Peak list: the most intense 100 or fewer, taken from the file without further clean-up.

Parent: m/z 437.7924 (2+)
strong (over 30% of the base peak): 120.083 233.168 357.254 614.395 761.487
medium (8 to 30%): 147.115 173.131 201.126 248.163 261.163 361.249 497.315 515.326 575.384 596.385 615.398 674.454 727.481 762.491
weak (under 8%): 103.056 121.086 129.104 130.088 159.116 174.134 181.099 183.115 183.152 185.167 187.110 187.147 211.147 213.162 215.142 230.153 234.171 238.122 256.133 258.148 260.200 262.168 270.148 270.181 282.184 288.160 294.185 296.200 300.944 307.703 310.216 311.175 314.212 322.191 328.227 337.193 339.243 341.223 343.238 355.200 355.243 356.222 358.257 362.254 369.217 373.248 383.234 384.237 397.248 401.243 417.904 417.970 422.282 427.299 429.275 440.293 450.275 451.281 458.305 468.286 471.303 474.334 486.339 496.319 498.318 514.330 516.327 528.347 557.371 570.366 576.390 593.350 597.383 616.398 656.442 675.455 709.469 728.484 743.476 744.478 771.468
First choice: ISVTILTK
Certainty: 0.99
Formula: C40H75N9O12
Error: +19.1 ppm
Bonds covered: 7 of 7
Protein's organism: Carnobacterium maltaromaticum
Stretches of unproven order: none
Explained peaks: {"761.49": "y7", "674.45": "y6", "173.13": "a2", "575.38": "y5", "201.13": "b2", "147.12": "y1", "762.49": "y7 M+1", "361.25": "y3", "248.16": "y2", "383.23": "b4-H2O", "675.46": "y6 M+1", "401.24": "b4", "474.33": "y4", "129.10": "y1-H2O", "130.09": "y1-NH3", "296.20": "internal VTI-H2O", "743.48": "y7-H2O", "288.16": "internal SVT", "282.18": "b3-H2O", "270.15": "internal SVT-H2O", "496.32": "b5-H2O", "183.12": "b2-H2O", "576.39": "y5 M+1", "230.15": "y2-H2O", "328.23": "internal TIL", "314.21": "internal VTI", "514.33": "b5", "656.44": "y6-H2O", "429.28": "precursor-NH3++", "373.25": "a4", "744.48": "y7-H2O M+1", "310.22": "internal TIL-H2O", "174.13": "a2 M+1", "362.25": "y3 M+1", "343.24": "y3-H2O", "557.37": "y5-H2O", "384.24": "b4-H2O M+1", "427.30": "internal VTIL"}
Likely interfering peptide: FLVGTPIK (2+, m/z 437.78): y2 260.20, b2 261.16, y3 357.25, y4 458.31, y5 515.33, y6 614.40, y7 727.48

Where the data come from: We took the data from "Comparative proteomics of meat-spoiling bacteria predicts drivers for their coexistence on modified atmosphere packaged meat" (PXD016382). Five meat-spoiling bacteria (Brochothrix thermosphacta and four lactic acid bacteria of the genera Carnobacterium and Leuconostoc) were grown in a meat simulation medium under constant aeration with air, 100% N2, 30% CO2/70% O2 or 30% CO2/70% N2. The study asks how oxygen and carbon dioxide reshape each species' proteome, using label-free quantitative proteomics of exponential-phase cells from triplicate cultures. Sample conditions: material: bacterial cells; medium: meat simulation medium; time: exponential growth phase. Proteolysis was carried out with trypsin. The peptide ions were fragmented by HCD; the mass spectrometer was Q Exactive HF-X.